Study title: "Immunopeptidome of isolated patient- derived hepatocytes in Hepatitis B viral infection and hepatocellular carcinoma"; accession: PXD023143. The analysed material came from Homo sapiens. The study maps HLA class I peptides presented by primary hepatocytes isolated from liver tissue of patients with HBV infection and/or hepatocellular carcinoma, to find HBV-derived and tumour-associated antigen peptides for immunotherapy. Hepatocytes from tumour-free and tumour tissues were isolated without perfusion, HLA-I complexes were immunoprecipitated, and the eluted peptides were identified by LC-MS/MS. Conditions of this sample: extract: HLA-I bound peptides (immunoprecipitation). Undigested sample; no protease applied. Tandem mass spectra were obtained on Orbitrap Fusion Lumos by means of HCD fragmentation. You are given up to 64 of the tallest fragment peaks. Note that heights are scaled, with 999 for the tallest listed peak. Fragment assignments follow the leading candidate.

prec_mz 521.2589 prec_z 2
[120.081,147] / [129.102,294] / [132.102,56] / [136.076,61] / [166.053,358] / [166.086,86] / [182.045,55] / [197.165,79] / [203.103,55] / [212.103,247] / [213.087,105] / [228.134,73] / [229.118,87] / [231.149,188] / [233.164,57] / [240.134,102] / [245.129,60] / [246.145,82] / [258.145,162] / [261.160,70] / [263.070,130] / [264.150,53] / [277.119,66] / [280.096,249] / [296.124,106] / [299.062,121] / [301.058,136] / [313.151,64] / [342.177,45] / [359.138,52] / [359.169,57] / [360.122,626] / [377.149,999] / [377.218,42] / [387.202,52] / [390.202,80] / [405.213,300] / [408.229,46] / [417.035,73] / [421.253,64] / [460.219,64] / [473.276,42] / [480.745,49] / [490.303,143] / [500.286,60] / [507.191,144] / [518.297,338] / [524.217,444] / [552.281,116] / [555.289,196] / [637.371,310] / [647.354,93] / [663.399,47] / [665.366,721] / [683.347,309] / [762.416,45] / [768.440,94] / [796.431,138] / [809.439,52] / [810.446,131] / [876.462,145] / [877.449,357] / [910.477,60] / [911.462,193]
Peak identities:
377.15 y3
665.37 b5
360.12 y3-NH3
524.22 y4
166.05 y1
518.30 b4
637.37 a5
405.21 b3
280.10 y2
212.10 PN internal
258.15 b2
120.08 immonium F
876.46 b7
507.19 y4-NH3
490.30 a4
263.07 y2-NH3
240.13 b2-H2O
647.35 b5-H2O
390.20 EFI internal
261.16 FI internal
277.12 EF internal
460.22 y4-CH4SO
313.15 y3-CH4SO
245.13 FP internal
500.29 b4-H2O
233.16 FI-CO internal
359.14 y3-H2O
387.20 b3-H2O
408.23 FIF internal
762.42 b6
377.22 a3
Sequence: KEFIFPNM(+15.99), probability 0.99
Modifications: oxidation on M8 | Elemental formula: C49H72N10O13S | Precursor mass error: +3.0 ppm | Intensity explained: 64% | Bond coverage: 6 of 7 | Source protein: Protein Tob1 (TOB1, P50616) | Protein's organism: Homo sapiens | Precursor neutral mass: 1040.503 Da | Residues the ladder does not order: K1-E2
Another precursor seems to contribute: SRDPVQLNL, 2+, precursor 521.29. Ions: y1 132.10, y2 246.15, b3 359.17, b5 555.29, b6 683.35, b7 796.43, b8 910.48